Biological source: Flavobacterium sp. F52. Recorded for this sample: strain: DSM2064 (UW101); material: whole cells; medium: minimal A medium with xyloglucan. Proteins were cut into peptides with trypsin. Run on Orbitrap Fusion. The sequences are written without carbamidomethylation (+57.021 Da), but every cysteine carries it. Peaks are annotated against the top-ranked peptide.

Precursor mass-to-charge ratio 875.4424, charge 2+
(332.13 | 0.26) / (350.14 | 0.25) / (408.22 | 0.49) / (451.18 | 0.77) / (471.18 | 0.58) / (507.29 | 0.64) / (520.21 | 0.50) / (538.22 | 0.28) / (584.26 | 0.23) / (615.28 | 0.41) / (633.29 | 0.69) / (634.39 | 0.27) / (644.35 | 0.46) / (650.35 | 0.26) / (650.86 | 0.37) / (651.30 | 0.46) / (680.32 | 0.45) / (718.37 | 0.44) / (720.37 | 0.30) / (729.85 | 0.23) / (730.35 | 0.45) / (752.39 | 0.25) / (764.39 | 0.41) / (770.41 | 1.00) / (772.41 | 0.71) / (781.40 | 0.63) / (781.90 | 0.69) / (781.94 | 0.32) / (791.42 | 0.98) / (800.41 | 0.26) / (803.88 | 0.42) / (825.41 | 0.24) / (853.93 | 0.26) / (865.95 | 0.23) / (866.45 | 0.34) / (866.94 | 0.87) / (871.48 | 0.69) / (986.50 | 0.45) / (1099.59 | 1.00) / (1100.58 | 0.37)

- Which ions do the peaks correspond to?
  1099.59 is y(9); 866.94 is p-NH3++; 451.18 is b(4); 772.41 is y(6); 633.29 is b(6)-H2O; 781.90 is y(13)++ iso1; 871.48 is y(7); 507.29 is y(4); 781.40 is y(13)++; 520.21 is b(5)-H2O; 408.22 is y(3); 644.35 is y(5); 651.30 is b(6); 986.50 is y(8); 764.39 is b(7); 866.45 is p-H2O++; 538.22 is b(5); 650.35 is y(11)++

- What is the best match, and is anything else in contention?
  TSFDSIIDVQHVNFK
Estimated probability: 99%

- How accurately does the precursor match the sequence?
  The calculated m/z is 875.4440, so the error is -1.8 ppm.

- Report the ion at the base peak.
  m/z 1099.59: y(9), the last 9 residues (IDVQHVNFK), charge 1+.

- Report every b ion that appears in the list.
  b4, b5, b6 and b7.